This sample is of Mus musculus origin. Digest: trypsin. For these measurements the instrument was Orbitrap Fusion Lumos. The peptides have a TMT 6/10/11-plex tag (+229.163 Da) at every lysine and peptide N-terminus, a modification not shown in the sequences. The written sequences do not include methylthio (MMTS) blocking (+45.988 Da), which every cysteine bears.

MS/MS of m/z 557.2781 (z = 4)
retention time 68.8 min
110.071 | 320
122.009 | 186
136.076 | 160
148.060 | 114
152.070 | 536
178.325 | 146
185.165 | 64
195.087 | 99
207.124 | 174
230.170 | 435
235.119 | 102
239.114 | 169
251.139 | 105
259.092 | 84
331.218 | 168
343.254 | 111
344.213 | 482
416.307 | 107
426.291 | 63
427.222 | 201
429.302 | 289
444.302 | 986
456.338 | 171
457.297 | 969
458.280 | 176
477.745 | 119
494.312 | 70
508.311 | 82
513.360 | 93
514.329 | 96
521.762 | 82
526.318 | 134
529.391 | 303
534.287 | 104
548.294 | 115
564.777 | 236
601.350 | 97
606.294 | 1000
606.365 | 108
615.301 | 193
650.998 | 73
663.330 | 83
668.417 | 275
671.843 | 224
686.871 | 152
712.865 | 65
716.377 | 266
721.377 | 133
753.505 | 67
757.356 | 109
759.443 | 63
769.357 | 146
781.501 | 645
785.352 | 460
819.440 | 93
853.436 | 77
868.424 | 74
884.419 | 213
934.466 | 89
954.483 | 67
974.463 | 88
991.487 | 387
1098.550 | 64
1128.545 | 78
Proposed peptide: no peptide assigned